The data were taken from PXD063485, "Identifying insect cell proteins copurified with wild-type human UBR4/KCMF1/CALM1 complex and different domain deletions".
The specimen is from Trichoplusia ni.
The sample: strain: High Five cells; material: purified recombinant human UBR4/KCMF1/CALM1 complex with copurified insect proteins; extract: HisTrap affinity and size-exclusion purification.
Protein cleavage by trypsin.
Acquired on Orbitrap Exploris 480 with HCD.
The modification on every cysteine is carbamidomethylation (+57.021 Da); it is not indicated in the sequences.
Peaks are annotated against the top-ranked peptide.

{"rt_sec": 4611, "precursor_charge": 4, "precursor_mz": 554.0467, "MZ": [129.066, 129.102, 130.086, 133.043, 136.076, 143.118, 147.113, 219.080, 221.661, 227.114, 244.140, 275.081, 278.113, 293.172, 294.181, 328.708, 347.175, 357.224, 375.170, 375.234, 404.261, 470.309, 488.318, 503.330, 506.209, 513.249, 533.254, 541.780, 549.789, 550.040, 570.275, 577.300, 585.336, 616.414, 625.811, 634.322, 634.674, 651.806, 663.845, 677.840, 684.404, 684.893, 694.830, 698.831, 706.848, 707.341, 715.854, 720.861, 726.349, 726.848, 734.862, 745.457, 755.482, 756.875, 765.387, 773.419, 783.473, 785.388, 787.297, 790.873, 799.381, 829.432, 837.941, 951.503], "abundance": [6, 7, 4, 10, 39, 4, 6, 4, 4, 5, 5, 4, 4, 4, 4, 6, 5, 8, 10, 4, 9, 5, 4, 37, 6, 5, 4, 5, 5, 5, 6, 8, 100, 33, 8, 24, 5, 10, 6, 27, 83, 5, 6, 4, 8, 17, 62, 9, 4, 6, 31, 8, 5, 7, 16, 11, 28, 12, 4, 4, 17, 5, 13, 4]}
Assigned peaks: -
Top candidate: no confident match
Observed mass: 2212.158 Da